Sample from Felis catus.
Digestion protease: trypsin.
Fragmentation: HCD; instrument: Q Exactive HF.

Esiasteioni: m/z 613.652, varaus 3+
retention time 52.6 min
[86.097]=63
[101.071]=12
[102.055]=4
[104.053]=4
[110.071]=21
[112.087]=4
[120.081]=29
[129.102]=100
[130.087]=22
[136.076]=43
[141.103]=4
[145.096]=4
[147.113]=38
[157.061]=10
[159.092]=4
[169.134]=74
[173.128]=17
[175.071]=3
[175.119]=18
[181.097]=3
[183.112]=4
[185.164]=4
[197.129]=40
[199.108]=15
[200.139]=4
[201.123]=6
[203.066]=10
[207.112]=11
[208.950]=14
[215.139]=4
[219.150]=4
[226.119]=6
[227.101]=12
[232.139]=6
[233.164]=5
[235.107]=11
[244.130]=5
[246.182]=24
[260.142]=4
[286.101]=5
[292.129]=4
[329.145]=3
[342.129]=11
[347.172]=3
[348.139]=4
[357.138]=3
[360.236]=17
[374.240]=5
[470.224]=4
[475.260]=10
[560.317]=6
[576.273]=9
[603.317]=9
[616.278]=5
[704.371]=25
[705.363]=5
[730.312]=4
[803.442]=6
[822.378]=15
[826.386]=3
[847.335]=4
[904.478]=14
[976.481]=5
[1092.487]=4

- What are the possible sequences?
    KMSFVNDLTVTQDGRK	very strong

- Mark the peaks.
  86.097 = imm. L/I, 101.071 = imm. Q, 104.053 = imm. M, 112.087 = imm. R-NH3, 120.081 = imm. F, 129.102 = y1-H2O, 130.087 = y1-NH3, 147.113 = y1, 260.142 = b2, 329.145 = int. VND, 347.172 = b3, 360.236 = y3, 475.260 = y4, 603.317 = y5, 704.371 = y6, 803.442 = y7, 822.378 = b7, 904.478 = y8

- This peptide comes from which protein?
  Adipocyte plasma membrane-associated protein (APMAP, A0ABI7VY13), residues 267 to 282.